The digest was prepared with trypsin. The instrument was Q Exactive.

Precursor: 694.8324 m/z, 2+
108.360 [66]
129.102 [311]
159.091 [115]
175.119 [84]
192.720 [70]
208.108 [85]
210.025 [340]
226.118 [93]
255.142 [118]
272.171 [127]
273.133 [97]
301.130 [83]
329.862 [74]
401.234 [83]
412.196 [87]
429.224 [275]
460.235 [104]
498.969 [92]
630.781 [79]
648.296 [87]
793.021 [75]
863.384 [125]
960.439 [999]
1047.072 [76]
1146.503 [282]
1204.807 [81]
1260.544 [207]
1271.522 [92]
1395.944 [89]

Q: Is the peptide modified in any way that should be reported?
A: No reportable modification.

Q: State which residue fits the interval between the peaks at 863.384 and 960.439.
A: Gap: 97.055 | Match: proline (P) | Residue mass: 97.053

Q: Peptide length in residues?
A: Residues: 12.

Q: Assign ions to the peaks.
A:
175.119  y1 +R
272.171  y2 +P
460.235  y4 +GM
648.296  y6 +GM
863.384  y8 +NT
960.439  y9 +P
1146.503  y10 +W
1260.544  y11 +N
630.781  y11^2
429.224  b3 +KNW
255.142  y2-NH3
226.118  b2-NH3
412.196  b3-NH3
401.234  a3
273.133  internal NW-CO
301.130  internal NW
159.091  Imm-W

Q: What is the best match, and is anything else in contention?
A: KNWPNTGMGMPR (secure)

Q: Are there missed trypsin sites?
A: Cleavage did not occur after K1; the total is 1.

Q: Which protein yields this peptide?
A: Large ribosomal subunit protein uL4m (ECC02_002975, A0A7J6YCQ1, Trypanosoma cruzi), residues 175 to 186; the same sequence is also encoded elsewhere (other genes: 3).

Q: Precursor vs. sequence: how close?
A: Calc. m/z 694.8317, error +1.0 ppm.